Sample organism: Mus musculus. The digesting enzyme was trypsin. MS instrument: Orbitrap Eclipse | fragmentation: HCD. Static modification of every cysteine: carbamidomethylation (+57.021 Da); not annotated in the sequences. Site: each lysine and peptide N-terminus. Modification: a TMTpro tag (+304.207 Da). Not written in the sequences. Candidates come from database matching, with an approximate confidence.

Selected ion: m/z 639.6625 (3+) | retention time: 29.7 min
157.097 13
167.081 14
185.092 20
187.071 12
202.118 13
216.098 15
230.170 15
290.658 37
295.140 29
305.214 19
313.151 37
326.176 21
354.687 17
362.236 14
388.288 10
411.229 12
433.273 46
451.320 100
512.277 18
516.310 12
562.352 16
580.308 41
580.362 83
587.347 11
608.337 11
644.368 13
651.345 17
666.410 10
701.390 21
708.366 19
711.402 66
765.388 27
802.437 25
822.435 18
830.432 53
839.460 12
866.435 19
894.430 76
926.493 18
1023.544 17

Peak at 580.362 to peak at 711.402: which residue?
They sit 131.040 apart, and that matches methionine (M) (residue mass 131.040).

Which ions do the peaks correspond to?
int(PS-CO) 157.097 | int(PS-H2O) 167.081 | int(PS) 185.092 | int(GE) 187.071 | int(SQ) 216.098 | int(PSQ-H2O) 295.140 | whole tag 305.214 | int(PSQ) 313.151 | b1 362.236 | y4-H2O 2+ 411.229 | b2 433.273 | y1 451.320 | y6 2+ 512.277 | b3-CH4SO 516.310 | y2-H2O 562.352 | b3 580.308 | y2 580.362 | b4-CH4SO 587.347 | b5-CH4SO 644.368 | b4 651.345 | b6-CH4SO 701.390 | b5 708.366 | y3 711.402 | b6 765.388 | y4-NH3 822.435 | b7-CH4SO 830.432 | y4 839.460 | a7 866.435 | b7 894.430 | y5 926.493 | y6 1023.544

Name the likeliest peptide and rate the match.
GAM[Oxidation]AGGEPSQMEK
Estimated confidence: 99%

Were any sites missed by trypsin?
The peptide contains none.

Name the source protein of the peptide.
MAP7 domain-containing protein 2 (Map7d2, A2AG50), residues 286 to 298.

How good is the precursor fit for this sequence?
Calculated m/z 639.6616 implies an error of +1.5 ppm.